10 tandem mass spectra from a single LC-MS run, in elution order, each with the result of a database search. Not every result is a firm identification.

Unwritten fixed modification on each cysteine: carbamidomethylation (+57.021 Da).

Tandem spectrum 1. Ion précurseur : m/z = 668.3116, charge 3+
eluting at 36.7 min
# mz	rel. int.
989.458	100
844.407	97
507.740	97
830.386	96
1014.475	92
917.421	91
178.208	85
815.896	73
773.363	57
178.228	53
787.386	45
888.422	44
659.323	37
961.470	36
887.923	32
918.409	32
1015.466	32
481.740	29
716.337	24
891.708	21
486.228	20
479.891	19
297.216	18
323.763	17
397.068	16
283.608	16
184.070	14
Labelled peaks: no ion series assigned
Rank 1: no reliable match

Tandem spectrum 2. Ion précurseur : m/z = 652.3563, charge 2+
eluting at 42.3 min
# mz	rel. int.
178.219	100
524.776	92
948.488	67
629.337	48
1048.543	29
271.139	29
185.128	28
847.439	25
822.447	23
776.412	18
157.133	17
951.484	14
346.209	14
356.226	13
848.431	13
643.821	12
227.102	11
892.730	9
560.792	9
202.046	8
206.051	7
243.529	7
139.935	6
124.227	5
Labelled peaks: no ion series assigned
Rank 1: unknown

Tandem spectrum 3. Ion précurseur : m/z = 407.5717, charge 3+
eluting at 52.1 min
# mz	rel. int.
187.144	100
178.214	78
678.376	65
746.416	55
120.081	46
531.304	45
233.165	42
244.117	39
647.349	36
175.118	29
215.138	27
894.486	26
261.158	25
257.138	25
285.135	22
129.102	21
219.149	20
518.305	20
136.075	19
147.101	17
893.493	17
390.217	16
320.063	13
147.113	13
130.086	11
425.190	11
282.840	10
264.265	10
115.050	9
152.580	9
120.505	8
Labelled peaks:
187.144 a2
746.416 y5
120.081 immonium F
647.349 y4
175.118 y1
215.138 b2
518.305 y3
893.493 y6
Rank 1: TIIFVETK(gg)R [0.98]

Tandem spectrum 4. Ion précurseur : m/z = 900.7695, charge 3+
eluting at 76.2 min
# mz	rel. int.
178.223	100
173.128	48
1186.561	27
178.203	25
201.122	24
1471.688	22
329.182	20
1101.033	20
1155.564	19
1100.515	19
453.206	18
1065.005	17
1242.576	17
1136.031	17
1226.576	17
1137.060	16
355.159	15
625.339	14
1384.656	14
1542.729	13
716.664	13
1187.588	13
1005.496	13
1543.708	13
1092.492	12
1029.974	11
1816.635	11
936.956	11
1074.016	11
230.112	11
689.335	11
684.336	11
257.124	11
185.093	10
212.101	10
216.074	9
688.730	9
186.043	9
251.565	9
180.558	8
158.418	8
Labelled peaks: no ion series assigned
Rank 1: unknown

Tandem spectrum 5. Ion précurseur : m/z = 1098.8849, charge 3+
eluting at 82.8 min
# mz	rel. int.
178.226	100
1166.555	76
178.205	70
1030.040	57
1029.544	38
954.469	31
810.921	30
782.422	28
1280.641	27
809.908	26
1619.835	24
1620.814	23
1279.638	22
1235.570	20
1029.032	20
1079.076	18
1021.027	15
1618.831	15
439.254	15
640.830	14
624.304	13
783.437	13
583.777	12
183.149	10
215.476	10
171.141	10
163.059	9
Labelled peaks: no ion series assigned
Rank 1: no reliable match

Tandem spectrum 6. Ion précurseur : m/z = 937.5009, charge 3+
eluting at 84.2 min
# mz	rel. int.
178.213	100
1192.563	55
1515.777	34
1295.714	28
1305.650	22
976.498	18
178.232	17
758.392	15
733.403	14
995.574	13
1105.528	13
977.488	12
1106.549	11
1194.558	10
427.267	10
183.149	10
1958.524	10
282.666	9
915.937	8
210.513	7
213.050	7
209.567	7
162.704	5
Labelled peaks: no ion series assigned
Rank 1: unassigned

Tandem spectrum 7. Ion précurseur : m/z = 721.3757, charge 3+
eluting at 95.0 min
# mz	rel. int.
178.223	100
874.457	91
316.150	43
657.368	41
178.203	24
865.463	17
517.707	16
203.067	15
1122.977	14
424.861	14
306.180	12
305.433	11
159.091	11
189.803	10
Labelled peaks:
874.457 y13 2+
316.150 b3
865.463 y13-H2O 2+
203.067 b2
159.091 immonium W
Rank 1: SDLVPK(gg)ENLESWLNYLK [0.45]; SDLVPKENLESWLNYLK(gg) [0.10]
The peaks do not settle the modification site.

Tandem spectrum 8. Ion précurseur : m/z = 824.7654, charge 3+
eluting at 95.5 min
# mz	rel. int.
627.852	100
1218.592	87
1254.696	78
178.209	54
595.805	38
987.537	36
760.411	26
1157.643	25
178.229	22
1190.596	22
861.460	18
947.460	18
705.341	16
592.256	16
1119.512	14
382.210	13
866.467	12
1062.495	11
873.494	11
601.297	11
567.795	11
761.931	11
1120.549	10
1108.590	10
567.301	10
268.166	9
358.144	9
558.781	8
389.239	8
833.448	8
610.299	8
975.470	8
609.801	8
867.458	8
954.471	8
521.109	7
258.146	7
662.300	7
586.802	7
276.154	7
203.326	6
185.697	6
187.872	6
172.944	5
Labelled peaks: no ion series assigned
Rank 1: unassigned

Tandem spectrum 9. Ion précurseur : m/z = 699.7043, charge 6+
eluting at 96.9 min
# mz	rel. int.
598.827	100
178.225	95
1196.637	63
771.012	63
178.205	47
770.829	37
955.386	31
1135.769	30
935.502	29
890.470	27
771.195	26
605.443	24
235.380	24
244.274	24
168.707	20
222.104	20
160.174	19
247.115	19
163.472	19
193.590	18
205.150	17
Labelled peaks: no ion series assigned
Rank 1: none found

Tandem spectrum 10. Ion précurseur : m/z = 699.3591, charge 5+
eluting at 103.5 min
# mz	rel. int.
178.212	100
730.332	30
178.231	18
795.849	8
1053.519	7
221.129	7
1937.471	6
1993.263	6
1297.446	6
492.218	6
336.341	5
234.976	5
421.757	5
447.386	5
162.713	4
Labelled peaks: no ion series assigned
Rank 1: not identified

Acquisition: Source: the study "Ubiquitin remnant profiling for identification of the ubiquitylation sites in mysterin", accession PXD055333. Sample species: Homo sapiens. Sample conditions: strain: HEK293T; material: cells; genotype: mysterin RING finger mutant (H4014N) overexpression; extract: K-ε-GG ubiquitin remnant peptide enrichment. Digestion enzyme: trypsin. Spectra were recorded on Orbitrap Fusion Lumos using HCD fragmentation.